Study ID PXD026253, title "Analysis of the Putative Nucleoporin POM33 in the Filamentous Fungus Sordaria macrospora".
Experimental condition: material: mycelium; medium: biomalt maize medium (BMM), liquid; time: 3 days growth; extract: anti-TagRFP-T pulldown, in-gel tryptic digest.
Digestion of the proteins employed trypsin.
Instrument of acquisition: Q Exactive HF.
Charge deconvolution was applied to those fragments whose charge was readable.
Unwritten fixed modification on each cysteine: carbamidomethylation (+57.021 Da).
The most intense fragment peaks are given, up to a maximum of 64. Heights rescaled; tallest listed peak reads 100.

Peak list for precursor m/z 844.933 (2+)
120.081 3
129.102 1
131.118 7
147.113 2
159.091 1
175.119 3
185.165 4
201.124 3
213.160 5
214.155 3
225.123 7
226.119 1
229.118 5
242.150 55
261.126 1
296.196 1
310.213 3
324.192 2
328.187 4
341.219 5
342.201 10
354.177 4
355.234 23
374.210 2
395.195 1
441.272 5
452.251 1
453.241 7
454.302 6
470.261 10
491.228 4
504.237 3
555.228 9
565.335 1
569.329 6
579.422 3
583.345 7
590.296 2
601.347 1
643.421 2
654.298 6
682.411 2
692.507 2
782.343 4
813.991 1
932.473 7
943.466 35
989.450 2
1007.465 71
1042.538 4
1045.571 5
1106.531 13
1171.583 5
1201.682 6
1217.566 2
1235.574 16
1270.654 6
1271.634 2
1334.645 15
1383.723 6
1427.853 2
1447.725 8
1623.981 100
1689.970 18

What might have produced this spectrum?
IQIVEVPQQVCM(+15.99)TK
Assignment confidence: 0.90

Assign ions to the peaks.
| m/z | ion |
|---|---|
| 129.102 | y1-H2O |
| 147.113 | y1 |
| 185.165 | IV-CO internal |
| 201.124 | VE-CO internal |
| 213.160 | IV internal |
| 214.155 | a2 |
| 225.123 | b2-NH3 |
| 226.119 | PQ internal |
| 229.118 | VE internal |
| 242.150 | b2 |
| 324.192 | IVE-H2O internal |
| 328.187 | VEV internal |
| 341.219 | QIV internal |
| 342.201 | IVE internal |
| 354.177 | PQQ internal |
| 355.234 | b3 |
| 395.195 | y3 |
| 441.272 | IVEV internal |
| 454.302 | b4 |
| 470.261 | QIVE internal |
| 491.228 | y4-CH4SO |
| 504.237 | y8²⁺ |
| 555.228 | y4 |
| 565.335 | b5-H2O |
| 583.345 | b5 |
| 590.296 | y5-CH4SO |
| 654.298 | y5 |
| 682.411 | b6 |
| 943.466 | y8-CH4SO |
| 989.450 | y8-H2O |
| 1007.465 | y8 |
| 1042.538 | y9-CH4SO |
| 1106.531 | y9 |
| 1171.583 | y10-CH4SO |
| 1217.566 | y10-H2O |
| 1235.574 | y10 |
| 1334.645 | y11 |
| 1383.723 | y12-CH4SO |
| 1447.725 | y12 |

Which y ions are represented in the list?
y1, y3, y4, y5, y8, y9, y10, y11 and y12.

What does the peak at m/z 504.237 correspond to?
Ion y8²⁺ is the peak at m/z 504.237: the last 8 residues (PQQVCMTK), charge 2+.